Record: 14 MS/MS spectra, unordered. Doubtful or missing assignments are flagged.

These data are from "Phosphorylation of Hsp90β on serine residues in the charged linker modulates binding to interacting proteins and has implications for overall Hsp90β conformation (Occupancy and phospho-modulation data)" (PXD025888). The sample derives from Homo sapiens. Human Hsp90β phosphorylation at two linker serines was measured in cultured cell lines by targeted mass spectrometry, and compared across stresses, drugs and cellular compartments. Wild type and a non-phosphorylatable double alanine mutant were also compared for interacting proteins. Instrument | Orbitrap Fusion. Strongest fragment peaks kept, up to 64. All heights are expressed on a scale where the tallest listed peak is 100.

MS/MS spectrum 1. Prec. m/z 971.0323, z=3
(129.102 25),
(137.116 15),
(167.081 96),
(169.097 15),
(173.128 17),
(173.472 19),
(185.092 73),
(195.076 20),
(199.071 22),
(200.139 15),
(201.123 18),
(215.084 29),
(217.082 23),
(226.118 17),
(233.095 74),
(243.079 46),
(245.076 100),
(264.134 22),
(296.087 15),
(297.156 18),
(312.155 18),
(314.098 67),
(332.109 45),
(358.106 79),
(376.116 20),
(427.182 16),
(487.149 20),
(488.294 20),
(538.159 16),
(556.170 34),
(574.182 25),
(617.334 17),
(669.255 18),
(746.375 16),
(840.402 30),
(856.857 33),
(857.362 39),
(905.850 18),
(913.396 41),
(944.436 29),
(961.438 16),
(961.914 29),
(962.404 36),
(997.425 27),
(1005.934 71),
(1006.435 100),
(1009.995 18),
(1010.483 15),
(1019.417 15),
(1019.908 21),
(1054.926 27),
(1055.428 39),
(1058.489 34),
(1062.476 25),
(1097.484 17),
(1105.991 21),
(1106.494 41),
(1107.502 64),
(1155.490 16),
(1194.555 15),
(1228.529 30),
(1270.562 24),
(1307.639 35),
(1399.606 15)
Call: EMDESLANLS(ph)EDEYYS(ph)EEERNAK
Assignment confidence: confident, 99%
Mass error: -2.6 ppm
Species: Homo sapiens
Precursor neutral mass: 2910.075 Da
Stretches of unproven order: E1-D3, E4-E17, R20-K23
Identified fragments: 129.102 [y1-H2O], 200.139 [y2-H2O], 201.123 [y2-NH3], 233.095 [a2], 243.079 [b2-H2O], 314.098 [internal DES-H2O], 332.109 [internal DES], 358.106 [b3-H2O], 376.116 [b3], 487.149 [b4-H2O], 488.294 [y4], 574.182 [b5-H2O], 617.334 [y5], 746.375 [y6], 905.850 [y14-H3PO4 2+], 944.436 [y8-H3PO4], 962.404 [y15-H3PO4 2+], 1019.417 [y16-H3PO4 2+], 1019.908 [y16-H3PO4 2+ M+1], 1054.926 [y17-H3PO4 2+], 1055.428 [y17-H3PO4 2+ M+1], 1107.502 [y9-H3PO4], 1270.562 [y10-H3PO4], 1399.606 [y11-H3PO4]

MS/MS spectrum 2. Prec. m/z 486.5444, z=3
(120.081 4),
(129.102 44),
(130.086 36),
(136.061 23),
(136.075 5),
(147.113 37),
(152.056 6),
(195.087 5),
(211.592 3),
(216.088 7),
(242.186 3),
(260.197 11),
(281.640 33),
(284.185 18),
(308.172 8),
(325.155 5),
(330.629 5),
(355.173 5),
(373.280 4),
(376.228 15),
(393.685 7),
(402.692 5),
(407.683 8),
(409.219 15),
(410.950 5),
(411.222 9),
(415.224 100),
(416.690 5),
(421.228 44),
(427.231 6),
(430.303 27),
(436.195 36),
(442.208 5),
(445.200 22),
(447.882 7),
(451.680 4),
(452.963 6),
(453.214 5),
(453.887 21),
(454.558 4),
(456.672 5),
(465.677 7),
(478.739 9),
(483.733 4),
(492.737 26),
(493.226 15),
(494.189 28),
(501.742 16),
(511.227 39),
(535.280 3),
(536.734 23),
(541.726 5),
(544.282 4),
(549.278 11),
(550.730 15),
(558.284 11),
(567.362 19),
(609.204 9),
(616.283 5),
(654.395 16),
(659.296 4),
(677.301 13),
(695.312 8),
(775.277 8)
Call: S(ph)RESS(ph)PSHGLLK
Assignment confidence: likely, 80%
Alternative assignments: SRES(ph)S(ph)PSHGLLK [unlikely, 15%]
Positional isomers that this scan does not fully resolve.
Species: Homo sapiens
Precursor neutral mass: 1456.611 Da
Identified fragments (best match): 129.102 [y1-H2O], 130.086 [y1-NH3], 147.113 [y1], 242.186 [y2-H2O], 260.197 [y2], 284.185 [y5 2+], 308.172 [internal HGL], 355.173 [b3-H3PO4], 373.280 [y3], 376.228 [y7 2+], 430.303 [y4], 442.208 [b4-H3PO4], 453.887 [precursor-H3PO4 3+], 465.677 [b8-H3PO4 2+], 494.189 [b9-H3PO4 2+], 550.730 [b10-H3PO4 2+], 567.362 [y5], 609.204 [b5-H3PO4], 654.395 [y6]

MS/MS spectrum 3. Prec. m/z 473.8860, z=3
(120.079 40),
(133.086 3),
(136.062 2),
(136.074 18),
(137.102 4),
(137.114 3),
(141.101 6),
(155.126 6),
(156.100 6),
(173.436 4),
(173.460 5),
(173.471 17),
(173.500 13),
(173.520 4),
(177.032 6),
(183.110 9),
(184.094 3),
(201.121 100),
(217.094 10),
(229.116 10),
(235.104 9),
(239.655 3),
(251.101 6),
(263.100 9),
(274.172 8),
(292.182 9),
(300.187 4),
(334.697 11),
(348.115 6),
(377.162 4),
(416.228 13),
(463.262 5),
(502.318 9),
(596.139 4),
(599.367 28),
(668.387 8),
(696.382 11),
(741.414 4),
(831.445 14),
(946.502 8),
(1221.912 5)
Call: DLFDYS(ph)PPLHK(+8)
Assignment confidence: confident, 99%
Mass error: -0.1 ppm
Species: Homo sapiens
Precursor neutral mass: 1418.636 Da
Stretches of unproven order: D1-L2, F3-S6, P8-L9
Identified fragments: 120.079 [imm F], 136.074 [imm Y], 137.114 [y1-H2O], 155.126 [y1], 201.121 [a2], 229.116 [b2], 235.104 [internal FD-CO], 263.100 [internal FD], 274.172 [y2-H2O], 292.182 [y2], 300.187 [y5 2+], 334.697 [y6-H3PO4 2+], 416.228 [y7-H3PO4 2+], 502.318 [y4], 599.367 [y5], 668.387 [y6-H3PO4], 831.445 [y7-H3PO4]

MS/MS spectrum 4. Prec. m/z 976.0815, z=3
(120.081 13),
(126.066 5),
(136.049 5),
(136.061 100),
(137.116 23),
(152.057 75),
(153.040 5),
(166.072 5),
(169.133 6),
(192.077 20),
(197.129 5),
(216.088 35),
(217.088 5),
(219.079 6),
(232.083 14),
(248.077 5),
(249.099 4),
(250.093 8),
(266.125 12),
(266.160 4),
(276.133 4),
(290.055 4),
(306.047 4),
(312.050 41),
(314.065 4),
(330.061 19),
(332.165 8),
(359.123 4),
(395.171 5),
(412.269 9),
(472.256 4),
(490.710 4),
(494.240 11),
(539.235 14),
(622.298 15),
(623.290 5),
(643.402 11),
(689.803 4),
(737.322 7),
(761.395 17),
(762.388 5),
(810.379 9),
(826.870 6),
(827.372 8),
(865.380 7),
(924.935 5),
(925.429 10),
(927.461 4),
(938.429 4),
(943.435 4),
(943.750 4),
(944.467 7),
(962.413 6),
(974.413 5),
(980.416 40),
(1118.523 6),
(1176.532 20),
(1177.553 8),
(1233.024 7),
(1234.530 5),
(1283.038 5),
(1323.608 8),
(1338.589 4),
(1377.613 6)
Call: HQEVQDQDPVFQGSDSSGYQS(ph)DHKK
Assignment confidence: probable, 95%
Mass error: +0.8 ppm
Species: Homo sapiens
Precursor neutral mass: 2925.223 Da
Stretches of unproven order: H1-Q2, Q12-D22, H23-K25
Identified fragments: 120.081 [imm F], 249.099 [b2-NH3], 266.125 [b2], 359.123 [internal DQD], 395.171 [b3], 412.269 [y3], 472.256 [internal PVFQ], 490.710 [b8 2+], 494.240 [b4], 539.235 [b9 2+], 622.298 [b5], 737.322 [b6], 826.870 [y15-H3PO4 2+], 827.372 [y15-H3PO4 2+ M+1], 865.380 [b7], 924.935 [y17-H3PO4 2+], 925.429 [y17-H3PO4 2+ M+1], 943.435 [precursor-H3PO4 3+], 944.467 [y8-H3PO4], 962.413 [b8-H2O], 980.416 [b8], 1118.523 [y10-H3PO4], 1176.532 [b10], 1177.553 [b10 M+1], 1323.608 [b11], 1377.613 [y13-H3PO4]

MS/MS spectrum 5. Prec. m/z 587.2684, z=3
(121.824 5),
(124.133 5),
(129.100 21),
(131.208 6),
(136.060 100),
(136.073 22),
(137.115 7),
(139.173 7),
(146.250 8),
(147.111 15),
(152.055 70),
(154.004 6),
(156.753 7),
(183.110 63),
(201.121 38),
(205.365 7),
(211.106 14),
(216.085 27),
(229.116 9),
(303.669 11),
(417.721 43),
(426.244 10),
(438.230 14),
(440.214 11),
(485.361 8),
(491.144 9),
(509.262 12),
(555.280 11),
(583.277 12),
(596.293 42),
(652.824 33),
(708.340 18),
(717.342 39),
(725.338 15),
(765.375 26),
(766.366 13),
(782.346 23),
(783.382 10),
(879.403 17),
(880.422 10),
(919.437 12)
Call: EVESRLS(ph)PGESAYQK
Assignment confidence: likely, 80%
Alternative assignments: EVES(ph)RLSPGESAYQK [unlikely, 15%]
Positional isomers that this scan does not fully resolve.
Species: Homo sapiens
Precursor neutral mass: 1758.783 Da
Identified fragments (best match): 129.100 [y1-H2O], 136.073 [imm Y], 147.111 [y1], 201.121 [a2], 211.106 [b2-H2O], 229.116 [b2], 438.230 [y3], 440.214 [y8 2+], 509.262 [y4], 583.277 [b5-H2O], 596.293 [y5], 652.824 [y12-H3PO4 2+], 708.340 [y6-NH3], 717.342 [y13-H3PO4 2+], 725.338 [y6], 766.366 [y13 2+], 782.346 [y7], 783.382 [b7-H3PO4], 879.403 [y8], 880.422 [b8-H3PO4]

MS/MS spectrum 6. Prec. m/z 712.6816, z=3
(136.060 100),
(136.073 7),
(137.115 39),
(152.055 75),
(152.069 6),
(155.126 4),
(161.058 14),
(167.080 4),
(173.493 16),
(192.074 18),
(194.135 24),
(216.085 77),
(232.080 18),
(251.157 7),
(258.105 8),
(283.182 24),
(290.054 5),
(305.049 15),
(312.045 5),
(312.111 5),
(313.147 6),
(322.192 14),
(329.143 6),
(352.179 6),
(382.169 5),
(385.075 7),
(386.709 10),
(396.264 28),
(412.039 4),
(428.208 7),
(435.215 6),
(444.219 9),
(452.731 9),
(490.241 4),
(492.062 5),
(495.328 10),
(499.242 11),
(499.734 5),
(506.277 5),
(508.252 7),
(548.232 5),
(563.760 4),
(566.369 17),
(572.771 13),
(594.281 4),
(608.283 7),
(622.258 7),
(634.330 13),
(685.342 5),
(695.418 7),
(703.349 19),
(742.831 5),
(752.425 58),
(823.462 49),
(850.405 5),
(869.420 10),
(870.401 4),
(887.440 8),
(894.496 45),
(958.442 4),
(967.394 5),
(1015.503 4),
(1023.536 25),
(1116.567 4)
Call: AGGK(+8)PSQS(ph)PSQEAAGEAVLGAK(+8)
Assignment confidence: confident, 98%
Mass error: -0.0 ppm
Species: Homo sapiens
Precursor neutral mass: 2135.023 Da
Stretches of unproven order: A1-K4, P5-S6, S8-Q11, G20-A21
Identified fragments: 137.115 [y1-H2O], 155.126 [y1], 194.135 [internal GK(+8)], 251.157 [internal GGK(+8)], 258.105 [internal QE], 283.182 [y3], 313.147 [internal PSQ], 322.192 [b4], 329.143 [internal QEA], 352.179 [b8-H3PO4 2+], 396.264 [y4], 444.219 [b10-H3PO4 2+], 495.328 [y5], 506.277 [b6], 508.252 [b11-H3PO4 2+], 548.232 [b11-H2O 2+], 566.369 [y6], 572.771 [b12-H3PO4 2+], 608.283 [b13-H3PO4 2+], 634.330 [b7], 695.418 [y7], 703.349 [b8-H3PO4], 742.831 [y15-H2O 2+], 752.425 [y8], 823.462 [y9], 887.440 [b10-H3PO4], 894.496 [y10], 967.394 [b10-H2O], 1015.503 [b11-H3PO4], 1023.536 [y11]

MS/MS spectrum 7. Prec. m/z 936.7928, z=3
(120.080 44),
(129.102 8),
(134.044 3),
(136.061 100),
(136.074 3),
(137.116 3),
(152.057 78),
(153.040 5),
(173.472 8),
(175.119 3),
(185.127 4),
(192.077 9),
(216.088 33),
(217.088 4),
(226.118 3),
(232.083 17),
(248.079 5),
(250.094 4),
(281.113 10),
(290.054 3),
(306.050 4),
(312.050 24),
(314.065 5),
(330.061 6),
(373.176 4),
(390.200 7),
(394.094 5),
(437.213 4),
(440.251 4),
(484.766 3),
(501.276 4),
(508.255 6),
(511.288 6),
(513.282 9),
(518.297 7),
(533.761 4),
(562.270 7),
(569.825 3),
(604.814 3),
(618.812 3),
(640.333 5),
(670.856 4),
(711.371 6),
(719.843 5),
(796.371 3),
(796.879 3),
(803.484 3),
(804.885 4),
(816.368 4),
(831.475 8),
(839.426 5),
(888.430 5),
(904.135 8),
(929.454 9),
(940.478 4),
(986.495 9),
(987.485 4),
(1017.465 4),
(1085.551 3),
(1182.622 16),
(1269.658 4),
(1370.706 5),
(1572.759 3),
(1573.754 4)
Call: R(+10)SNS(ph)APLIHGLSDTSPVFQAEAPSAR(+10)
Assignment confidence: possible, 60%
Alternative assignments: R(+10)S(ph)NSAPLIHGLSDTSPVFQAEAPSAR(+10) [unlikely, 35%]
Positional isomers that this scan does not fully resolve.
Species: Homo sapiens
Precursor neutral mass: 2807.357 Da
Identified fragments (best match): 120.080 [imm F], 185.127 [y1], 373.176 [internal GLSD], 437.213 [b4-H3PO4], 440.251 [y4], 484.766 [b9-H3PO4 2+], 508.255 [b5-H3PO4], 511.288 [y5], 513.282 [b10-H3PO4 2+], 533.761 [b9 2+], 562.270 [b10 2+], 569.825 [b11-H3PO4 2+], 618.812 [b11 2+], 640.333 [y6], 670.856 [b13-H3PO4 2+], 711.371 [y7], 719.843 [b13 2+], 804.885 [b15-H2O 2+], 816.368 [b7], 831.475 [b8-H3PO4], 839.426 [y8], 904.135 [precursor-H3PO4 3+], 929.454 [b8], 940.478 [y18 2+], 986.495 [y9], 987.485 [y9 M+1], 1182.622 [y11], 1269.658 [y12], 1370.706 [y13], 1572.759 [y15], 1573.754 [y15 M+1]

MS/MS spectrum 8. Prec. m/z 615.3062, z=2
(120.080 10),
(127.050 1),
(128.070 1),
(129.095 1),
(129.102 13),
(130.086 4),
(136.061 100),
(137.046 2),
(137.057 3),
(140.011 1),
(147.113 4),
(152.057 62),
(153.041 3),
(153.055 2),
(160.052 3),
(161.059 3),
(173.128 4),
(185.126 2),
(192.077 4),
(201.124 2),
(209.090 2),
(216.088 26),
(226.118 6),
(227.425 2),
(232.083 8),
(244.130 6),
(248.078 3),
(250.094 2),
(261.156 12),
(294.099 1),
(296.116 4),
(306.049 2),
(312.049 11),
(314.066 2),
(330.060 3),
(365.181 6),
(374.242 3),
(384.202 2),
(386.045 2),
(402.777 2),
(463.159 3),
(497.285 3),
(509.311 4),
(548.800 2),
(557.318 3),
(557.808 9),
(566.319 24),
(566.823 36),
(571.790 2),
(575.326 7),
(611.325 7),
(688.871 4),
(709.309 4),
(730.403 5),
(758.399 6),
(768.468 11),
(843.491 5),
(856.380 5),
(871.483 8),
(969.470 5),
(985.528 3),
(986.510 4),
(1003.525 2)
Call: RASS(ph)LNFLNK
Assignment confidence: possible, 60%
Alternative assignments: RAS(ph)SLNFLNK [possible, 40%]
Positional isomers that this scan does not fully resolve.
Species: Homo sapiens
Precursor neutral mass: 1228.598 Da
Identified fragments (best match): 120.080 [imm F], 129.102 [y1-H2O], 130.086 [y1-NH3], 147.113 [y1], 244.130 [y2-NH3], 261.156 [y2], 374.242 [y3], 384.202 [b4-H3PO4], 497.285 [b5-H3PO4], 566.319 [precursor-H3PO4 2+], 611.325 [b6-H3PO4], 709.309 [b6], 758.399 [b7-H3PO4], 856.380 [b7], 871.483 [b8-H3PO4], 969.470 [b8], 985.528 [b9-H3PO4]

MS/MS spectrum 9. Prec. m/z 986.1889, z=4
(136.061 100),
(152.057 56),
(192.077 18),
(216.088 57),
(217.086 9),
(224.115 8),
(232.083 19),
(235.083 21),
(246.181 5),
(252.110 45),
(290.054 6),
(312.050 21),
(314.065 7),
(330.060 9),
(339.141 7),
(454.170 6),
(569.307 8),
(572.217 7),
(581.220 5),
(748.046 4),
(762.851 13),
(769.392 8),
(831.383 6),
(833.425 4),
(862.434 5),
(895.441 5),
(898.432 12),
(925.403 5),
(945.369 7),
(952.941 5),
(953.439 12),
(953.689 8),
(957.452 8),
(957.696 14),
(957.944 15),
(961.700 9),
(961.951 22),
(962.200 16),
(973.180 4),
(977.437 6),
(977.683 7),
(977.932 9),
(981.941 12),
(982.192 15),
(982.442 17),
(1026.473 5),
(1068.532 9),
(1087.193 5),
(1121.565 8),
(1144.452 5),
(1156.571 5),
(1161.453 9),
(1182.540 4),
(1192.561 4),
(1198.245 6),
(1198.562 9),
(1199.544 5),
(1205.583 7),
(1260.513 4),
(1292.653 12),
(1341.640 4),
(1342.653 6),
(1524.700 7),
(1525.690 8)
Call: unknown
Precursor neutral mass: 3940.726 Da

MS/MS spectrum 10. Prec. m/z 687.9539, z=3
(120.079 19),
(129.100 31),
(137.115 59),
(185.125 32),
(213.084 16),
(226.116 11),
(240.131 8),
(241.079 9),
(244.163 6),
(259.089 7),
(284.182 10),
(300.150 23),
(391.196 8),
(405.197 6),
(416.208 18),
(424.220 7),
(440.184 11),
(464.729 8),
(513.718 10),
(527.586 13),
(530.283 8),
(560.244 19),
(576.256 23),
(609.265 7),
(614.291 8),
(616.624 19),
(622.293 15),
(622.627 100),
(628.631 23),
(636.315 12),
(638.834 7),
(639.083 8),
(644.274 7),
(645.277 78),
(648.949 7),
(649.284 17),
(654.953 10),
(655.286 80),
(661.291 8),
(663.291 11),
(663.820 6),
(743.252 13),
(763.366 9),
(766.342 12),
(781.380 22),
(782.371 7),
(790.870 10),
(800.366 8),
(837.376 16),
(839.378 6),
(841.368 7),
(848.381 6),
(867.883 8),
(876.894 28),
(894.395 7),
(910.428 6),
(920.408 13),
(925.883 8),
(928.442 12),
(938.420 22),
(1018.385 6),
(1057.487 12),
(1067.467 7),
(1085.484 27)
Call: LGDMR(+10)NS(ph)ATFK(+8)S(ph)FEDR(+10)
Assignment confidence: probable, 95%
Mass error: -1.2 ppm
Species: Homo sapiens
Precursor neutral mass: 2060.840 Da
Stretches of unproven order: L1-T9, F13-E14
Identified fragments: 120.079 [imm F], 185.125 [y1], 284.182 [internal FK(+8)], 300.150 [y2], 391.196 [y6-H3PO4 2+], 440.184 [y6 2+], 464.729 [y7-H3PO4 2+], 513.718 [y7 2+], 576.256 [y4], 645.277 [y5-H3PO4], 655.286 [precursor-H3PO4 3+], 743.252 [y5], 766.342 [b7-H3PO4], 781.380 [y6-H3PO4], 782.371 [y6-H3PO4 M+1], 837.376 [b8-H3PO4], 925.883 [y15-H3PO4 2+], 938.420 [b9-H3PO4], 1018.385 [b9-H2O], 1085.484 [b10-H3PO4]

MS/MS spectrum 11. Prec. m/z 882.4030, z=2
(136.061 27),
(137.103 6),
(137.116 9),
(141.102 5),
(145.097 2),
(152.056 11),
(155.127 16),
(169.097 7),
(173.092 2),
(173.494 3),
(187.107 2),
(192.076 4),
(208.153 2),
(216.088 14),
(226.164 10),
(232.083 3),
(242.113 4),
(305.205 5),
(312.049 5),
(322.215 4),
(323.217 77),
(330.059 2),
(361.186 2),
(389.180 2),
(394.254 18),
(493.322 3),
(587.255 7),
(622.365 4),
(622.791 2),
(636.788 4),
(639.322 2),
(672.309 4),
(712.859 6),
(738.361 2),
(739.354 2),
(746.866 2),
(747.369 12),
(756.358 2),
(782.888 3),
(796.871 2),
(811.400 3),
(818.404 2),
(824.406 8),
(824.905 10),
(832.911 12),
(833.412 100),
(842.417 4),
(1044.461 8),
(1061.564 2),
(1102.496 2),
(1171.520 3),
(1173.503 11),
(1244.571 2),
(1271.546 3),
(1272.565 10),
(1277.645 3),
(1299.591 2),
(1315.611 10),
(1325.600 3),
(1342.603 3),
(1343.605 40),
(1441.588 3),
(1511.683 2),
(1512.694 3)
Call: TAS(ph)FSESR(+10)ADEVAPAK(+8)
Assignment confidence: confident, 99%
Mass error: +1.2 ppm
Species: Homo sapiens
Precursor neutral mass: 1762.791 Da
Stretches of unproven order: T1-A2, S5-E6, S7-D10
Identified fragments: 137.116 [y1-H2O], 141.102 [internal AP-CO], 145.097 [a2], 155.127 [y1], 169.097 [internal AP], 173.092 [b2], 208.153 [y2-H2O], 226.164 [y2], 242.113 [b3-H3PO4], 305.205 [y3-H2O], 323.217 [y3], 389.180 [b4-H3PO4], 394.254 [y4], 493.322 [y5], 587.255 [b11-H3PO4 2+], 622.365 [y6], 636.788 [b12-H3PO4 2+], 639.322 [y12 2+], 672.309 [b13-H3PO4 2+], 712.859 [y13 2+], 747.369 [y14-H3PO4 2+], 756.358 [b15-H3PO4 2+], 782.888 [y15-H3PO4 2+], 833.412 [precursor-H3PO4 2+], 1044.461 [b10-H3PO4], 1061.564 [y10], 1173.503 [b11-H3PO4], 1272.565 [b12-H3PO4], 1277.645 [y12], 1343.605 [b13-H3PO4], 1441.588 [b13]

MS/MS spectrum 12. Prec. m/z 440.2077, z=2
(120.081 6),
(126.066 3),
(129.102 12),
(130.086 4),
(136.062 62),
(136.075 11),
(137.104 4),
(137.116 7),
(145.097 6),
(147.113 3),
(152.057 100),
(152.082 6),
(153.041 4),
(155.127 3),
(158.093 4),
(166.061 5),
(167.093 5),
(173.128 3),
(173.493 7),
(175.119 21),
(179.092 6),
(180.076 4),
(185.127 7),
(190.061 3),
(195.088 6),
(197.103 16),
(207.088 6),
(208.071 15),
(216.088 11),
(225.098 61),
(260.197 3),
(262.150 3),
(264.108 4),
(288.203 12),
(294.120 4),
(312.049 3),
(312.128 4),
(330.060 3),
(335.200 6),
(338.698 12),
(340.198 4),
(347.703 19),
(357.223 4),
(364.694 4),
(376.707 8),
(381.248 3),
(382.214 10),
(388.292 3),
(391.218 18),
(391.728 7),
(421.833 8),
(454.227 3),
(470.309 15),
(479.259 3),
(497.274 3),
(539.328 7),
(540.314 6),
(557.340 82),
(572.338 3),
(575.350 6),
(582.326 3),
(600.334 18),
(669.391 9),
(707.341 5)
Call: SHSLS(ph)IR
Assignment confidence: confident, 99%
Mass error: -0.3 ppm
Species: Homo sapiens
Precursor neutral mass: 878.401 Da
Stretches of unproven order: S1-H2, L4-S5
Identified fragments: 158.093 [y1-NH3], 175.119 [y1], 197.103 [a2], 207.088 [b2-H2O], 225.098 [b2], 288.203 [y2], 294.120 [b3-H2O], 312.128 [b3], 347.703 [y6-H3PO4 2+], 357.223 [y3-H3PO4], 391.218 [precursor-H3PO4 2+], 470.309 [y4-H3PO4], 557.340 [y5-H3PO4]

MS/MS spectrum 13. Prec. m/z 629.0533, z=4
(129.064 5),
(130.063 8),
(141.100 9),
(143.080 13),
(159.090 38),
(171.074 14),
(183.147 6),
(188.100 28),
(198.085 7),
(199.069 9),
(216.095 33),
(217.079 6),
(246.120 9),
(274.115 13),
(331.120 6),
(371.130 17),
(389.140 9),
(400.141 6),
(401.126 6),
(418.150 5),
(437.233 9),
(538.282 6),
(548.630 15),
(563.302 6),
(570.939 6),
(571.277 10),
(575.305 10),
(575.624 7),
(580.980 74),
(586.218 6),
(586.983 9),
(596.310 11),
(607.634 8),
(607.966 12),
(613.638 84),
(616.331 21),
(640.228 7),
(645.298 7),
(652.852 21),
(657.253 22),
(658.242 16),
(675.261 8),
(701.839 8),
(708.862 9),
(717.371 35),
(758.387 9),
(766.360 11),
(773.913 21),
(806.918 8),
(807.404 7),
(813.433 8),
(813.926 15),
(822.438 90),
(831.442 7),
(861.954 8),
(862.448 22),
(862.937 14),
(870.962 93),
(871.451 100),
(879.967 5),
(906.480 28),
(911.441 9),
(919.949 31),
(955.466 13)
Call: NTDSWAPPLEIVNHRS(ph)PSREK
Assignment confidence: probable, 95%
Mass error: -0.8 ppm
Species: Homo sapiens
Precursor neutral mass: 2512.184 Da
Stretches of unproven order: N1-T2, P7-L9, V12-S16, P17-K21
Identified fragments: 159.090 [imm W], 188.100 [a2], 198.085 [b2-H2O], 199.069 [b2-NH3], 216.095 [b2], 217.079 [internal TD], 246.120 [internal SW-CO], 274.115 [internal SW], 331.120 [b3], 371.130 [internal DSW-H2O], 389.140 [internal DSW], 400.141 [b4-H2O], 401.126 [b4-NH3], 418.150 [b4], 437.233 [internal PPLE], 586.218 [b5-H2O], 596.310 [y10-H3PO4 2+], 613.638 [y15 3+], 616.331 [y5], 645.298 [y10 2+], 652.852 [y11-H3PO4 2+], 657.253 [b6-H2O], 658.242 [b6-NH3], 675.261 [b6], 701.839 [y11 2+], 717.371 [y12-H3PO4 2+], 766.360 [y12 2+], 773.913 [y13-H3PO4 2+], 822.438 [y14-H3PO4 2+], 870.962 [y15-H3PO4 2+], 871.451 [y15-H3PO4 2+ M+1], 906.480 [y16-H3PO4 2+], 911.441 [y15-NH3 2+], 919.949 [y15 2+], 955.466 [y16 2+]

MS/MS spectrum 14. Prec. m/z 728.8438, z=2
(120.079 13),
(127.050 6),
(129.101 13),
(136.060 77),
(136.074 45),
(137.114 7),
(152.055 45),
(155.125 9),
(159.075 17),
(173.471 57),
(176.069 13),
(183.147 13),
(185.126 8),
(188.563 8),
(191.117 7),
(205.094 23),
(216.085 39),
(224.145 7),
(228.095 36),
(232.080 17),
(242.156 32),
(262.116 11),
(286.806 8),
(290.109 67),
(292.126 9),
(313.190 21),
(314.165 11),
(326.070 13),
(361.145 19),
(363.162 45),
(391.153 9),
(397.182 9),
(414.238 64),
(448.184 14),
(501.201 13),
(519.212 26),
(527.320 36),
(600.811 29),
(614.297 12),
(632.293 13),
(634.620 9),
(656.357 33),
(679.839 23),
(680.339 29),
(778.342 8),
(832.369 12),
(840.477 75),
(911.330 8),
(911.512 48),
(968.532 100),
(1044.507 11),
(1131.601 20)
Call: TGS(ph)YGALAEITASK(+8)
Assignment confidence: probable, 95%
Mass error: -0.5 ppm
Species: Homo sapiens
Precursor neutral mass: 1455.673 Da
Stretches of unproven order: T1-G2, L7-A8
Identified fragments: 136.074 [imm Y], 137.114 [y1-H2O], 155.125 [y1], 159.075 [b2], 185.126 [internal AL], 224.145 [y2-H2O], 228.095 [b3-H3PO4], 242.156 [y2], 292.126 [internal YGA], 313.190 [y3], 314.165 [internal LAE], 326.070 [b3], 391.153 [b4-H3PO4], 414.238 [y4], 448.184 [b5-H3PO4], 519.212 [b6-H3PO4], 527.320 [y5], 600.811 [y12-H3PO4 2+], 632.293 [b7-H3PO4], 656.357 [y6], 679.839 [precursor-H3PO4 2+], 680.339 [precursor-H3PO4 2+ M+1], 832.369 [b9-H3PO4], 840.477 [y8], 911.512 [y9], 968.532 [y10], 1131.601 [y11]